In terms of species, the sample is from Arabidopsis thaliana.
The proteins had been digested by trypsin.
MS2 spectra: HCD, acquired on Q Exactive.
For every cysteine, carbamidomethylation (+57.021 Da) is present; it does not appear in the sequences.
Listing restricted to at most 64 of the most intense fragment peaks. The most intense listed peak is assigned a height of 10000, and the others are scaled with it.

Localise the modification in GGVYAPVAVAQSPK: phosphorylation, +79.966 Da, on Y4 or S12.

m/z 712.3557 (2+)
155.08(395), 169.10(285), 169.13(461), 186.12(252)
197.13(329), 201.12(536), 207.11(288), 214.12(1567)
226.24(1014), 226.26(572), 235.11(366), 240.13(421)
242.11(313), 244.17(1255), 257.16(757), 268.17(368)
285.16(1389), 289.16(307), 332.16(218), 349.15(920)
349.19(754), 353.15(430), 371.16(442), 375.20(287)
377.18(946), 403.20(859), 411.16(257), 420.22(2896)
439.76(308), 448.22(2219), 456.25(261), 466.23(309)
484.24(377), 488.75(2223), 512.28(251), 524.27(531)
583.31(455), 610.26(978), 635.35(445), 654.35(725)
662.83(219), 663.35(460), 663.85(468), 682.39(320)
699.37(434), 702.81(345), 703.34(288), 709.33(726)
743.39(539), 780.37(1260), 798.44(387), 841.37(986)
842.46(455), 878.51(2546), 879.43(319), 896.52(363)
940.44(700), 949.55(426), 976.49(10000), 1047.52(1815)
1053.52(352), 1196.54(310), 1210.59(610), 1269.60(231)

The site that agrees with b5 at 448.22, y9 2+ at 488.75 and y9 at 976.49 is S12 and not Y4. It is on S12, making the peptide GGVYAPVAVAQS(+79.97)PK.

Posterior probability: 99%
Peaks accounted for:
- y9, 976.49
- a5, 420.22
- y9-H3PO4, 878.51
- y9 2+, 488.75
- b5, 448.22
- y10, 1047.52
- b3, 214.12
- y7, 780.37
- y2, 244.17
- y5, 610.26
- b4, 377.18
- a4, 349.19
- y6, 709.33
- y11, 1210.59
- y10 2+, 524.27
- int. PV-CO, 169.13
- y10-H3PO4, 949.55
- int. APV, 268.17
- int. YA, 235.11
- int. PV, 197.13
- y7-H3PO4, 682.39
- y8, 879.43
- y9-H3PO4 2+, 439.76
- int. YA-CO, 207.11
- prec-H2O 2+, 703.34
- int. AP, 169.10
- y3, 411.16
- a3, 186.12
- y5-H3PO4, 512.28
- int. YAP, 332.16